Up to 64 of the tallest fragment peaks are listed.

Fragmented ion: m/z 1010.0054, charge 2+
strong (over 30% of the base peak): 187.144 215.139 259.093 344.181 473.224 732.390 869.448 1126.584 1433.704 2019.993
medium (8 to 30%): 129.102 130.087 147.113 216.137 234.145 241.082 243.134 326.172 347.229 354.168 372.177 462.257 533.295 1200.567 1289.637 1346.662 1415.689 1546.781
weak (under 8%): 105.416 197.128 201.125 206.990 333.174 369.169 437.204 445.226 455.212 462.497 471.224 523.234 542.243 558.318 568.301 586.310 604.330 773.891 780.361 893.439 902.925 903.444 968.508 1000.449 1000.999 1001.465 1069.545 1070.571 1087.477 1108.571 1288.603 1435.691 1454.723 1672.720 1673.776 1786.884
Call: TIEELSGYGTVHGAAADLSK, high
Formula: C87H139N23O32; Calculated mass: 2017.9956 Da; Precursor mass error: +0.3 ppm; Explained intensity: 86%; Cleavages seen: 17 of 19; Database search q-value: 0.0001; Measured neutral mass: 2017.996 Da
Explained peaks:
147.11  y1 +K
234.15  y2 +S
347.23  y3 +L
462.26  y4 +D
533.30  y5 +A
604.33  y6 +A
732.39  y8 +GA
869.45  y9 +H
968.51  y10 +V
1069.55  y11 +T
1126.58  y12 +G
1289.64  y13 +Y
1346.66  y14 +G
1433.70  y15 +S
1546.78  y16 +L
773.89  y16++
902.93  y18++ +EE
215.14  b2 +TI
344.18  b3 +E
473.22  b4 +E
586.31  b5 +L
893.44  b8 +SGY
1415.69  b14
129.10  y1-H2O
130.09  y1-NH3
216.14  y2-H2O
445.23  y4-NH3
1108.57  y12-H2O
1786.88  y18-H2O
197.13  b2-H2O
326.17  b3-H2O
455.21  b4-H2O
568.30  b5-H2O
187.14  a2
1001.00  prec-H2O++
201.13  internal LS
241.08  internal EE-H2O
243.13  internal IE
259.09  internal EE
354.17  internal IEE-H2O
372.18  internal IEE

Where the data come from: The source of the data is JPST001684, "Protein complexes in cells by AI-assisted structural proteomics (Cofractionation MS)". This one is from Bacillus subtilis subsp. subtilis str. 168. Sample details: strain: 168. Proteins were digested with trypsin. Spectra from Q Exactive.